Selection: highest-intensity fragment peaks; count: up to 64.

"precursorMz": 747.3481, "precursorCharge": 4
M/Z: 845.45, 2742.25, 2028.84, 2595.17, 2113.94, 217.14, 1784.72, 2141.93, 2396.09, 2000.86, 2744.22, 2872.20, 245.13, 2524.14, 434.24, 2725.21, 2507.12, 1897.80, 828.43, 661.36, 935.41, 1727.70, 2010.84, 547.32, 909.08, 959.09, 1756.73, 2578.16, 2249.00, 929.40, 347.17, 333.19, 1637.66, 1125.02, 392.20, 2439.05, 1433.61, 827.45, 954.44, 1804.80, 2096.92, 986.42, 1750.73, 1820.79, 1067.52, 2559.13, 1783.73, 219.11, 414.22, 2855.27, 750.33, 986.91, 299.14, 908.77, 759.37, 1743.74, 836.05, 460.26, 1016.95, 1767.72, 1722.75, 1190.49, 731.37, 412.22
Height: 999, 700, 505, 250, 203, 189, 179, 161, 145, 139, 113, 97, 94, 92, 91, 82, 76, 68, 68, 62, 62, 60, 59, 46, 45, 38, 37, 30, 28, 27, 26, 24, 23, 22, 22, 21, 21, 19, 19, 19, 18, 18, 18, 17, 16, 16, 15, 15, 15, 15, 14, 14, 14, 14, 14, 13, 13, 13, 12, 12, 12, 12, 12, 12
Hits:
1. LMFAQFSELVNDFYNNGLPSNLTASR plus a calcium ion in place of two protons (+37.947 Da), site not determined (confidence 90%)
Marked peaks: a2 at 217.14 | int FA at 219.11 | b2 at 245.13 | int PSN at 299.14 | y3 at 333.19 | int FAQ at 347.17 | b3 at 392.20 | int LPSN at 412.22 | y8-H2O^2 at 414.22 | y4 at 434.24 | y5 at 547.32 | y6 at 661.36 | y7-NH3 at 731.37 | y8-NH3 at 828.43 | y8 at 845.45 | b8 at 954.44 | b9 at 1067.52 | y20^2 at 1125.02 | b12 at 1433.61 | b14 at 1743.74 | y16 at 1820.79 | a17 at 2000.86 | b17-H2O at 2010.84 | b17 at 2028.84 | a18 at 2113.94 | b18 at 2141.93 | y20 at 2249.00 | y21 at 2396.09 | y22-NH3 at 2507.12 | y22 at 2524.14 | y23-NH3 at 2578.16 | y23 at 2595.17 | b24 at 2725.21 | y24 at 2742.25 | y25-H2O at 2855.27

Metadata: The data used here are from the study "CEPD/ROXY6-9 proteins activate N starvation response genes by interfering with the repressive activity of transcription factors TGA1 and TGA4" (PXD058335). Species: Arabidopsis thaliana. The sample: strain: Col-0; material: root; treatment: biotin 150 µM, 1 h; extract: streptavidin pull-down of biotinylated proteins. Digest: trypsin. Measured on Q Exactive HF. The peak lists were processed by MaxQuant, which moves fragments of known charge to their 1+ m/z.